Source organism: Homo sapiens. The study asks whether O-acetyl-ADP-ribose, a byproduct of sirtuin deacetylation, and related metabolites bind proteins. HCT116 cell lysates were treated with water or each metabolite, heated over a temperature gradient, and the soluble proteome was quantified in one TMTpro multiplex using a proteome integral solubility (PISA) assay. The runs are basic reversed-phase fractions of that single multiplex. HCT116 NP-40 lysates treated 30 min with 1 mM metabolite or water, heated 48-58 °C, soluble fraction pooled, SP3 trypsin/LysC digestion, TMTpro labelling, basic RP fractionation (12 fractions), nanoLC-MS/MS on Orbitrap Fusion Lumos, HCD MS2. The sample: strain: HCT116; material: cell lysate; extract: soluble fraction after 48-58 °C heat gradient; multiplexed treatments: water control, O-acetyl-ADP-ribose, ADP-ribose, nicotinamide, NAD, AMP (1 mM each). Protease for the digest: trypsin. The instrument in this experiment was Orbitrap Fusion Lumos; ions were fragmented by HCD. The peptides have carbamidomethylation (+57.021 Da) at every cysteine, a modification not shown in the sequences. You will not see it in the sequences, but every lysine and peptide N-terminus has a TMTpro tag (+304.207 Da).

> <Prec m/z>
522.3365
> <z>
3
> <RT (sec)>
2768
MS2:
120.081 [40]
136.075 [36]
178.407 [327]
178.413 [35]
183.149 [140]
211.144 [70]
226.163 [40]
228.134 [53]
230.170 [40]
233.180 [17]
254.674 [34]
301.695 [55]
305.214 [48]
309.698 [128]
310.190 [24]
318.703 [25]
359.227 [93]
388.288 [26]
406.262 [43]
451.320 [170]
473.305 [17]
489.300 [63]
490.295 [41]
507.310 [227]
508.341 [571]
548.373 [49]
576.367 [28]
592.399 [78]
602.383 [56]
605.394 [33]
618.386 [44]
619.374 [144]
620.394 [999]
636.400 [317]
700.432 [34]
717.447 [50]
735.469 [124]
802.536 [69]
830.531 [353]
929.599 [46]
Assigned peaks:
m/z 620.394: b3
m/z 508.341: y2
m/z 830.531: b5
m/z 636.400: y3
m/z 507.310: b2
m/z 451.320: y1
m/z 619.374: y3-17
m/z 183.149: int. LP-28
m/z 735.469: y4
m/z 592.399: a3
m/z 211.144: int. LP
m/z 802.536: a5
m/z 489.300: b2-18
m/z 602.383: b3-18
m/z 228.134: int. VQ
m/z 717.447: b4
m/z 305.214: whole tag
m/z 929.599: b6
m/z 618.386: y3-18
m/z 406.262: b1
m/z 226.163: y1^2
m/z 254.674: y2^2
m/z 318.703: y3^2
m/z 310.190: y3-17^2
m/z 473.305: y6^2
Suggested sequence: TTLPIVQGK [99%]
Precursor error: +2.0 ppm
Bonds covered: 8 of 8
Organism: Homo sapiens
Measured neutral mass: 1563.988 Da
Termini: one end was not made by the enzyme
Residues the ladder does not order: none